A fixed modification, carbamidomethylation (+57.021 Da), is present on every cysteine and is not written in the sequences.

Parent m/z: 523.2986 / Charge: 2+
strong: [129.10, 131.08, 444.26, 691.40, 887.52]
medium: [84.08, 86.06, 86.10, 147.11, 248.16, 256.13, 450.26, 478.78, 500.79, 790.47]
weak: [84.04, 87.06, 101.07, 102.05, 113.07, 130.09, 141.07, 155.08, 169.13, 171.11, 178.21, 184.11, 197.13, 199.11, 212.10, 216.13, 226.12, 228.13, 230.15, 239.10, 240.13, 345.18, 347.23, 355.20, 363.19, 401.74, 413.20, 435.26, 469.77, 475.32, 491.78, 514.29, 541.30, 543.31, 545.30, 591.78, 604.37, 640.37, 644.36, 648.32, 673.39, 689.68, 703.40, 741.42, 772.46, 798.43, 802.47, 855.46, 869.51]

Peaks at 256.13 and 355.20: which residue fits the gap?
It works out to 99.07, which fits valine (V) (residue mass 99.07).

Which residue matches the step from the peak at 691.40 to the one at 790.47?
They sit 99.07 apart, and that matches valine (V) (residue mass 99.07).

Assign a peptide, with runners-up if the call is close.
(+42.01)-NVVKTDLSK (prob. 0.99)

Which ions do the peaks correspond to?
147.11 y1
347.23 y3
691.40 y6
790.47 y7
256.13 b2
355.20 b3
129.10 y1-H2O
130.09 y1-NH3
216.13 y2-H2O
545.30 y5-H2O
673.39 y6-H2O
772.46 y7-H2O
239.10 b2-NH3
228.13 a2
514.29 precursor-H2O^2+
345.18 internal KTD
84.08 imm(K-NH3)
86.10 imm(L/I)
87.06 imm(N)